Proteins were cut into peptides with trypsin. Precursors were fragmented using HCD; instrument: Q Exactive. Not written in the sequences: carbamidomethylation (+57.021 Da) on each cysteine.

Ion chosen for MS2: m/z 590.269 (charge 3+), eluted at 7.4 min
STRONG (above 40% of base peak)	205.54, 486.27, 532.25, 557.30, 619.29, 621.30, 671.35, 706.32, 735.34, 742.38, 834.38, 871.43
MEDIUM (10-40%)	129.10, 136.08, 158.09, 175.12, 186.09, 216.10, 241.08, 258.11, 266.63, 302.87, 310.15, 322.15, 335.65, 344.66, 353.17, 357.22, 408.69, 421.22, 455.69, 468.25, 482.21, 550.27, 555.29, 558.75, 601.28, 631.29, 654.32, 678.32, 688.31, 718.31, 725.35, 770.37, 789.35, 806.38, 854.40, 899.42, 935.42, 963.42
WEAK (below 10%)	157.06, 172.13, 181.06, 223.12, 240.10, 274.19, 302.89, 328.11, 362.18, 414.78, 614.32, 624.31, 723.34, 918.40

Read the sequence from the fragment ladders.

The 3+ precursor ion, m/z 590.269, has neutral mass 1767.785 Da.

y fragments, read from the C-terminus, starting with one water and one proton (19.018):
y1 175.12: +156.10 = R
y2 322.15: +147.03 = M(+15.99)
y3 421.22: +99.07 = V
y4 550.27: +129.05 = E
y5 621.30: +71.03 = A
y6 735.34: +114.04 = N
y7 806.38: +71.04 = A
y8 935.42: +129.04 = E
Last y ion to whole peptide (MH+): 833.37 = residues left unassigned

b ladder from the N-terminus, baseline proton = 1.007:
b 532.25: +531.24 = residues left unassigned
b 619.29: +87.04 = S
b 706.32: +87.03 = S
b 834.38: +128.06 = Q
b 963.42: +129.04 = E

Sequence with mass gaps: [531.24]SSQEANAEVM[Oxidation]R.

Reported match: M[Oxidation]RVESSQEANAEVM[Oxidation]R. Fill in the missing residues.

The gap of 531.24 is M[Oxidation]RVE, calculated 531.248.
Peptide mass: 1767.788 Da (calculated).

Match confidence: 0.99
Peak annotations:
m/z 175.12: y1+ +R
m/z 322.15: y2+ +M[Oxidation]
m/z 421.22: y3+ +V
m/z 550.27: y4+ +E
m/z 621.30: y5+ +A
m/z 735.34: y6+ +N
m/z 806.38: y7+ +A
m/z 935.42: y8+ +E
m/z 532.25: b4+
m/z 266.63: b4++
m/z 619.29: b5+ +S
m/z 310.15: b5++
m/z 706.32: b6+ +S
m/z 834.38: b7+ +Q
m/z 963.42: b8+ +E
m/z 482.21: b8++
m/z 158.09: y1-NH3+
m/z 357.22: y3-CH4SO+
m/z 486.27: y4-CH4SO+
m/z 557.30: y5-CH4SO+
m/z 671.35: y6-CH4SO+
m/z 718.31: y6-NH3+
m/z 742.38: y7-CH4SO+
m/z 789.35: y7-NH3+
m/z 871.43: y8-CH4SO+
m/z 918.40: y8-NH3+
m/z 468.25: b4-CH4SO+
m/z 555.29: b5-CH4SO+
m/z 601.28: b5-H2O+
m/z 688.31: b6-H2O+
m/z 344.66: b6-H2O++
m/z 770.37: b7-CH4SO+
m/z 408.69: b7-H2O++
m/z 899.42: b8-CH4SO+
m/z 678.32: a6+
m/z 186.09: int. AN
m/z 216.10: int. SQ
m/z 240.10: int. QE-H2O
m/z 258.11: int. QE